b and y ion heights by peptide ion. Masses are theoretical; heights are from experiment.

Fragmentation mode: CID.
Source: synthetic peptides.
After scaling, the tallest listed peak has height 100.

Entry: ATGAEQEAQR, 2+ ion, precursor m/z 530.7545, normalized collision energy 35
173.092:9 b2
175.119:25 y1
230.114:5 b3
301.151:28 b4
303.178:39 y2
316.162:4 y5^2
374.215:39 y3
380.683:5 y6^2
430.193:42 b5
444.712:71 y8^2
495.236:49 y9^2
503.257:100 y4
558.252:9 b6
631.316:90 y5
687.294:41 b7
758.332:25 b8
760.358:66 y6
831.396:17 y7
886.390:13 b9
888.417:67 y8

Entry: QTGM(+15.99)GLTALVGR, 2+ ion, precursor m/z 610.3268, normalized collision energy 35
175.119:2 y1
230.114:7 b2
232.140:95 y2
287.135:1 b3
331.209:79 y3
365.235:1 y7^2
434.170:7 b4
444.293:61 y4
467.263:5 y9^2
491.192:2 b5
495.774:21 y10^2
515.330:67 y5
546.298:6 y11^2
604.276:2 b6
616.378:100 y6
705.324:5 b7
729.462:15 y7
776.361:6 b8
786.483:62 y8
889.445:7 b9
933.519:5 y9
988.513:19 b10
990.540:39 y10
1045.535:2 b11
1091.588:2 y11

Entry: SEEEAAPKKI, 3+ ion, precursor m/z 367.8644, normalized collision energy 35
132.102:1 y1
217.082:18 b2
243.176:1 y4^2
260.197:1 y2
278.694:1 y5^2
314.213:9 y6^2
378.734:3 y7^2
388.292:1 y3
421.698:1 b8^2
443.256:100 y8^2
475.167:1 b4
485.345:4 y4
485.746:4 b9^2
507.777:9 y9^2
546.204:1 b5
556.382:1 y5
617.241:1 b6
627.419:1 y6
714.294:1 b7
756.461:1 y7
842.389:1 b8